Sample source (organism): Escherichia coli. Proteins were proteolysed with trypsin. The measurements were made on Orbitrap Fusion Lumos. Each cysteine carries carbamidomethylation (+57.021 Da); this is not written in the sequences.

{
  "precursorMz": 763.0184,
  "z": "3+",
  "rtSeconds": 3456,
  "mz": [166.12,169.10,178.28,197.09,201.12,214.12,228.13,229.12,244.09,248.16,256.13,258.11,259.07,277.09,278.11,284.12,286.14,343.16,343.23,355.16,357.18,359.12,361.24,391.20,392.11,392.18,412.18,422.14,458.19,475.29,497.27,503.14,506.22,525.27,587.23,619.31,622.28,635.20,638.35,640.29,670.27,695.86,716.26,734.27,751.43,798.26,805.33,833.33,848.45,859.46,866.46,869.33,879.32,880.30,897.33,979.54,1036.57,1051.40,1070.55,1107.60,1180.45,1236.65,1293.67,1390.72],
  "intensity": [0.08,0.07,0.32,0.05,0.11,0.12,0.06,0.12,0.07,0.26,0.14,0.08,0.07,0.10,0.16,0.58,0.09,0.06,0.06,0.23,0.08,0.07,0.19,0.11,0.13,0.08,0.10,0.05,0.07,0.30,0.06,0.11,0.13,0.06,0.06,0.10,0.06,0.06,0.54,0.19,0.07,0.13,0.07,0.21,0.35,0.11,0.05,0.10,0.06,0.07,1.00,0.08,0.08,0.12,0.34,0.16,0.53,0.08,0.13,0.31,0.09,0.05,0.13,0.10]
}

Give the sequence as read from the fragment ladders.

The precursor appears at m/z 763.0184 with charge 3+; its neutral mass is 2286.033 Da.

y series, C-terminal end first, starting from the mass of water plus a proton (19.018):
y2 248.16: +229.14 = a gap, perhaps K + T
y3 361.24: +113.08 = L/I
y4 475.29: +114.05 = N
y5 638.35: +163.06 = Y
y6 751.43: +113.08 = L/I
y7 866.46: +115.03 = D
y8 979.54: +113.08 = L/I
y9 1036.57: +57.03 = G
y10 1107.60: +71.03 = A
y11 1236.65: +129.05 = E
y12 1293.67: +57.02 = G
y13 1390.72: +97.05 = P
Gap from the last y ion to MH+: 896.32 = an open gap

We read the b series from the N-terminus, starting from a proton (1.007):
b2 214.12: +213.11 = a gap, perhaps G + R, or N + V
b3 343.16: +129.04 = E
b4 458.19: +115.03 = D
b5 587.23: +129.04 = E
b6 734.27: +147.04 = M(+15.99)
b7 897.33: +163.06 = Y
b9 1051.40: +154.07 = a gap, perhaps G + P
b10 1180.45: +129.05 = E

Sequence with mass gaps: {213.11}EDEM[Oxidation]YPGEAGLDLYNL{229.14}. Each L may be isoleucine.

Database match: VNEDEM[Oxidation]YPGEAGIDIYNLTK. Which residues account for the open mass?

The gap of 213.11 is VN, calculated 213.111.
The gap of 229.14 is TK, calculated 229.143.
Whole peptide: calculated 2286.036 Da, measured 2286.033.

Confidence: 99%
Peak identities: 866.46 -> y7 | 284.12 -> PGE internal | 638.35 -> y5 | 1036.57 -> y9 | 751.43 -> y6 | 897.33 -> b7 | 1107.60 -> y10 | 475.29 -> y4 | 248.16 -> y2 | 355.16 -> PGEA internal | 734.27 -> b6 | 361.24 -> y3 | 278.11 -> YN internal | 979.54 -> y8 | 695.86 -> y13²⁺ | 392.11 -> DEM[Oxidation] internal | 506.22 -> DIYN internal | 1293.67 -> y12 | 229.12 -> ID internal | 880.30 -> b7-NH3 | 214.12 -> b2 | 201.12 -> ID-CO internal | 391.20 -> IYN internal | 277.09 -> EM[Oxidation] internal | 412.18 -> PGEAG internal | 1390.72 -> y13 | 833.33 -> b7-CH4SO | 1180.45 -> b10 | 286.14 -> GID internal | 258.11 -> GEA internal | 869.33 -> a7 | 1051.40 -> b9 | 392.18 -> DIY internal | 357.18 -> AGID internal | 879.32 -> b7-H2O | 458.19 -> b4 | 259.07 -> EM[Oxidation]-H2O internal | 244.09 -> NE internal | 670.27 -> b6-CH4SO | 716.26 -> b6-H2O | 359.12 -> NED internal | 525.27 -> PGEAGI internal | 343.23 -> y3-H2O | 848.45 -> y7-H2O | 587.23 -> b5 | 343.16 -> b3 | 228.13 -> NL internal | 197.09 -> b2-NH3 | 1236.65 -> y11